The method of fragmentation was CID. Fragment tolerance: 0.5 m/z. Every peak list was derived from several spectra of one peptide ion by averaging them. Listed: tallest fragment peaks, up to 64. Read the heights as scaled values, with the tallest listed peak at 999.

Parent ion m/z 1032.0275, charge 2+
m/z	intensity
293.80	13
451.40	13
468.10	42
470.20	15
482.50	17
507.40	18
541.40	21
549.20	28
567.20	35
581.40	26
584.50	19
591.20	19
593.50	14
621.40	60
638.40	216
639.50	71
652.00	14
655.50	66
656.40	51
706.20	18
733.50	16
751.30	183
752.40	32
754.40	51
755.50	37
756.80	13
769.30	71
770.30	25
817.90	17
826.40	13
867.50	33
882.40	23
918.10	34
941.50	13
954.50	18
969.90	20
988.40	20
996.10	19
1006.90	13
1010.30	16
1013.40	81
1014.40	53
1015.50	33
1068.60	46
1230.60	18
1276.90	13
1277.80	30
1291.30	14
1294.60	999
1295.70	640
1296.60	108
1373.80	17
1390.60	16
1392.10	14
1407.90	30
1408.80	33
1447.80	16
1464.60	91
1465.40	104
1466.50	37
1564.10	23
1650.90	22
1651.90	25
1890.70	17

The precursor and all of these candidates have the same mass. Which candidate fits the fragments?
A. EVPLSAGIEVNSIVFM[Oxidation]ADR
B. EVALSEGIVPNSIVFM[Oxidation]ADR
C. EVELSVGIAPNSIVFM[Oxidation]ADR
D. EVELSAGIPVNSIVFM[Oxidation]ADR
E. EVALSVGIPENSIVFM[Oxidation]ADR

Option E, EVALSVGIPENSIVFM[Oxidation]ADR. In terms of matched b and y ions, the counts are 12 for A, 11 for B, 7 for C, 8 for D and 16 for E.

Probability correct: 99%
Interpreted peaks: 754.40: y6 | 867.50: y7 | 954.50: y8 | 1068.60: y9 | 1294.60: y11 | 1407.90: y12 | 1464.60: y13 | 1650.90: y15 | 882.40: y16(2+) | 918.10: y17(2+) | 656.40: b7 | 1408.80: b14 | 581.40: b6-H2O | 638.40: b7-H2O | 751.30: b8-H2O | 639.50: b7-H2O M+1 | 752.40: b8-H2O M+1 | 1295.70: y11 M+1 | 1465.40: y13 M+1 | 1651.90: y15 M+1